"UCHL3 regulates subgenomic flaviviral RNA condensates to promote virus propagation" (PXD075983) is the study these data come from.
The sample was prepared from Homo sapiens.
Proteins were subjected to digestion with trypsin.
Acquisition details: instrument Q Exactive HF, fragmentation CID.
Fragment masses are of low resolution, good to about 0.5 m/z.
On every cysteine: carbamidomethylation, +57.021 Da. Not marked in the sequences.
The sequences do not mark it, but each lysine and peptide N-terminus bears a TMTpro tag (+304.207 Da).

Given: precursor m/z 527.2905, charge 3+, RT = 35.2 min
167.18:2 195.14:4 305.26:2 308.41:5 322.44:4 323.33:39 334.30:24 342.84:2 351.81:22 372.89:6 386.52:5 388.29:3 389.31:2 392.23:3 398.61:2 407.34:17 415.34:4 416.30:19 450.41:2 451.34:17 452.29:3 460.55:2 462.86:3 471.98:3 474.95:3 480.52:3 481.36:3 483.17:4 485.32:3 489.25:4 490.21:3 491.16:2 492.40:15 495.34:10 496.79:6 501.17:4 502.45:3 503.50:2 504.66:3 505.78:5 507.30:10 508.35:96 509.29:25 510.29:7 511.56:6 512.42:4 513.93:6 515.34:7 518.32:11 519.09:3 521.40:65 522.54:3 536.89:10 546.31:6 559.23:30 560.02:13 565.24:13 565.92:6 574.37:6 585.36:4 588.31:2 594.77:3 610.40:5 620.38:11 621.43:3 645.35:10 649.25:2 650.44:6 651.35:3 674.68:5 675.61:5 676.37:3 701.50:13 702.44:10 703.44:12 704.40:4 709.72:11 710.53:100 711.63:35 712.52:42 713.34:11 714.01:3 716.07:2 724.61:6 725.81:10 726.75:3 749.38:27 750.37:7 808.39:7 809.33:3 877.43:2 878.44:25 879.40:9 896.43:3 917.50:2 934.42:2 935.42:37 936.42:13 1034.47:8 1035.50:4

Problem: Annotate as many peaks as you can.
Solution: {"323.33": "y3^2+", "351.81": "y4^2+", "392.23": "b1", "407.34": "y5-H2O^2+", "416.30": "y5^2+", "451.34": "y1", "452.29": "y1 isotope", "508.35": "y2", "509.29": "y2 isotope", "536.89": "b7^2+", "565.24": "b8^2+", "594.77": "y8^2+", "620.38": "b3", "621.43": "b3 isotope", "645.35": "y3", "749.38": "b4", "750.37": "b4 isotope", "878.44": "b5", "879.40": "b5 isotope", "917.50": "b6-H2O", "935.42": "b6", "936.42": "b6 isotope"}

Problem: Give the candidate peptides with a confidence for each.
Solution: SEVEEGHGK 99%